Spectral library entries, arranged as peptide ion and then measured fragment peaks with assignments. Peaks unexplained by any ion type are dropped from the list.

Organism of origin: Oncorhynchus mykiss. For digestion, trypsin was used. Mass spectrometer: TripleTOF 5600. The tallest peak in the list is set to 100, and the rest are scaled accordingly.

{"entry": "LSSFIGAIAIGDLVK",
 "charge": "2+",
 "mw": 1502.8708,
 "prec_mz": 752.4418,
 "data": [[201.124, 9, "b2"], [207.111, 5, "int(SF-CO)"], [235.108, 6, "int(SF)"], [270.148, 18, "b3-H2O"], [286.139, 9, "int(IGD)"], [313.187, 7, "int(GAIA)"], [357.176, 9, "int(AIGD)"], [389.216, 7, "int(FIGA)"], [407.227, 14, "a4"], [417.215, 14, "b4-H2O"], [435.224, 11, "b4"], [474.286, 7, "y4"], [531.309, 15, "y5"], [644.395, 13, "y6"], [715.434, 27, "y7"], [828.516, 19, "y8"], [899.556, 16, "y9"], [956.571, 100, "y10"], [1069.656, 30, "y11"], [1216.742, 6, "y12"], [1303.778, 7, "y13"]]}
Reliability: 0.99